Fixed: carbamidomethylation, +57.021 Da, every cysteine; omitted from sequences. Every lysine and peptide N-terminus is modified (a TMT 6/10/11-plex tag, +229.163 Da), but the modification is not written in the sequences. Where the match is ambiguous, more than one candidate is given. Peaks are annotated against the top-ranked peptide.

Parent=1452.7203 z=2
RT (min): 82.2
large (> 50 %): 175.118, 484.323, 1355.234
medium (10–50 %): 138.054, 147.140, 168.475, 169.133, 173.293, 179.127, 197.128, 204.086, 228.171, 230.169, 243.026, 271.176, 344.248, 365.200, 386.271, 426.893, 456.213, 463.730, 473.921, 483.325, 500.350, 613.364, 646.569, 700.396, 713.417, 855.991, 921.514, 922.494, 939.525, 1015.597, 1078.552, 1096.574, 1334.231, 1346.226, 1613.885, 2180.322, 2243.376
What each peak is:
y4	484.323
y1	175.118
cleaved tag	230.169
y5	613.364
y9	939.525
y2-NH3	271.176
y15	1613.885
b1	386.271
y9-H2O	921.514
y9-NH3	922.494
y6	700.396
Suggested sequence: RRGS[+79.9663]SGS[+79.9663]VDETLFALPAASEPVIR
Probability correct: 0.30
Lower-ranked matches: RRGSS[+79.9663]GS[+79.9663]VDETLFALPAASEPVIR (0.30); RRGS[+79.9663]S[+79.9663]GSVDETLFALPAASEPVIR (0.25)
Too few site-determining ions to place the modification firmly.
Protein: Reticulon-4 (RTN4, Q9NQC3)
Protein positions: 178-201

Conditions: Species of origin: Homo sapiens. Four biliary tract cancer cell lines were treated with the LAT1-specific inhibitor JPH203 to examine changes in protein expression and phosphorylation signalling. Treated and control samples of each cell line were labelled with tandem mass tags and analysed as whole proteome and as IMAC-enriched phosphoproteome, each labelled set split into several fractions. The sample: strain: KKU-213; material: biliary tract cancer cells; extract: IMAC phosphopeptide enrichment. Proteins were proteolysed with trypsin. Data acquired on Q Exactive.